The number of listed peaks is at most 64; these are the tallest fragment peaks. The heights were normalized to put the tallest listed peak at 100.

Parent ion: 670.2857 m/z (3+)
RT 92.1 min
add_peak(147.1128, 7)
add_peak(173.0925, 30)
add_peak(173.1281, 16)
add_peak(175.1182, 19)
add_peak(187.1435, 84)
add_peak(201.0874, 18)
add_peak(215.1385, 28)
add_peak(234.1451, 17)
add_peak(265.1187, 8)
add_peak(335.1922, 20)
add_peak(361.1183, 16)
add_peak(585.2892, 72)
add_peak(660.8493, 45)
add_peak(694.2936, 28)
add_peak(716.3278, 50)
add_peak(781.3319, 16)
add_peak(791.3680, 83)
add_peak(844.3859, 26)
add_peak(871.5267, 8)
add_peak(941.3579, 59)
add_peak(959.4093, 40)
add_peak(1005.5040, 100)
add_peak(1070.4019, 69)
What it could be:
1. AEC(cam)SVTVDSTDQMSYTSK - 0.99
Monoisotopic mass: 2007.8401 Da; Explained intensity: 34%; Cleavages seen: 9 of 17; From protein: Azurin (PP_4870, Q88DF5); Position in protein: 21-38; Observed mass: 2007.835 Da
Peak annotations: 147.1128 -> y1, 173.0925 -> a2, 201.0874 -> b2, 234.1451 -> y2, 335.1922 -> y3, 361.1183 -> b3, 585.2892 -> y5, 716.3278 -> y6, 844.3859 -> y7, 959.4093 -> y8

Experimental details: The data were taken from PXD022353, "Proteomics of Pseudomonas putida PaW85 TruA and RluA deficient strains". This one is from Pseudomonas putida KT2440. Conditions of this sample: strain: PaW85 (KT2440 isogenic); material: whole cells; genotype: rluA deletion; medium: M9 glucose + casamino acids; time: mid-log phase. Digestion: trypsin. These spectra were measured on LTQ Orbitrap XL.